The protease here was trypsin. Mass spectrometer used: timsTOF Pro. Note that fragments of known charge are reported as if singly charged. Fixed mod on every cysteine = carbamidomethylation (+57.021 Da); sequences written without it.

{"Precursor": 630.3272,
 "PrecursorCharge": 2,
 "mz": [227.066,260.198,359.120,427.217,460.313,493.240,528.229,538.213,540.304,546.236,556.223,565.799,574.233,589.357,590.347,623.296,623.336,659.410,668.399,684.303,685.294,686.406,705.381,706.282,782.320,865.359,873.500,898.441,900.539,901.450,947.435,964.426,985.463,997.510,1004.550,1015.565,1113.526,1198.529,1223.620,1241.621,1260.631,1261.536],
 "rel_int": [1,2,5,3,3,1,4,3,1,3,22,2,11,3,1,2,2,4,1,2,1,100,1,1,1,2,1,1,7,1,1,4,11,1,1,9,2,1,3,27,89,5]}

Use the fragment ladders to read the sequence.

The precursor is at m/z 630.3272, its charge is 2+, and its neutral mass is 1258.640 Da.

From the C-terminus, the y series, with water plus one proton (19.018) as its origin:
y2 260.198: +241.180 = a gap (could be K + L/I, in either order)
y4 460.313: +200.115 = a gap (could be L/I + S, or T + V, in either order)
y5 589.357: +129.044 = E
y6 686.406: +97.049 = P
y ion 900.539: +214.133 = a gap (could be L/I + T, in either order)
y ion 1015.565: +115.026 = D
Delta (MH+ - last y): 244.08 = a gap (could be D + E, or M(+15.99) + P, in either order)

b ions: N-terminus first, starting mass one proton (1.007):
b ion 574.233: +573.226 = a stretch of undetermined residues
b ion 1113.526: +539.293 = a stretch of undetermined residues
Subtract the last b ion from the whole peptide (MH+, less water): 128.11 = K

The complement of y 260.198 lies 113.07 from b 1113.526: L/I

What the steps support is <gap 244.08>D<gap 214.133>PE<gap 200.115>LK; they leave the rest open. Each L may be isoleucine.

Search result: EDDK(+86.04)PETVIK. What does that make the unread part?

Gap 244.08 -> ED (244.070)
Gap 214.133 -> K(+86.04) (214.132)
Gap 200.115 -> TV (200.116)
Peptide mass: 1258.629 Da (calculated).

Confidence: probable
Marked peaks: 260.198 (y_2), 460.313 (y_4), 589.357 (y_5), 686.406 (y_6), 900.539 (y_7), 1015.565 (y_8), 565.799 (y_9^2), 574.233 (b_4), 1113.526 (b_9), 668.399 (y_6-H2O), 227.066 (b_2-H2O), 556.223 (b_4-H2O), 782.320 (b_6-H2O), 546.236 (a_4), 427.217 (internal-DK(+86.04)P), 540.304 (internal-PETVI)